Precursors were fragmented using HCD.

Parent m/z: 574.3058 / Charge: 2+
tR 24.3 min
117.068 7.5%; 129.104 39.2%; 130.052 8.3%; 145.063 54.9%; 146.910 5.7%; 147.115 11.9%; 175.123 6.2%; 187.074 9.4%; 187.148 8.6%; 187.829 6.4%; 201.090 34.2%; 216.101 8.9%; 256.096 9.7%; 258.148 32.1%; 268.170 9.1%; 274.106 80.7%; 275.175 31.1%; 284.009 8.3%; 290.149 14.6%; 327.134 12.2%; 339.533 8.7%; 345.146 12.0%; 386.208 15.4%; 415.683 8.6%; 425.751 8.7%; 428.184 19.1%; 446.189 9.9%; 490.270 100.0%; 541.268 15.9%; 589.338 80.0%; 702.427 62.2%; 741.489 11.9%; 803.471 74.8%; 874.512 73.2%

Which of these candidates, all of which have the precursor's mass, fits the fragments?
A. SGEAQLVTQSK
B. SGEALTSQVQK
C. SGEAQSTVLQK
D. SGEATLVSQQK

Answer: D, SGEATLVSQQK. Matched b and y fragment ions: 6 for A, 8 for B, 7 for C and 11 for D.

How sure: firm, 99%
Ions assigned: 117.07: a2, 129.10: y1-H2O, 145.06: b2, 147.12: y1, 187.07: internal GE, 201.09: internal EA, 216.10: internal SQ, 256.10: b3-H2O, 258.15: y2-NH3, 274.11: b3, 275.18: y2, 327.13: b4-H2O, 345.15: b4, 386.21: y3-NH3, 428.18: b5-H2O, 446.19: b5, 490.27: y4, 541.27: b6-H2O, 589.34: y5, 702.43: y6, 803.47: y7, 874.51: y8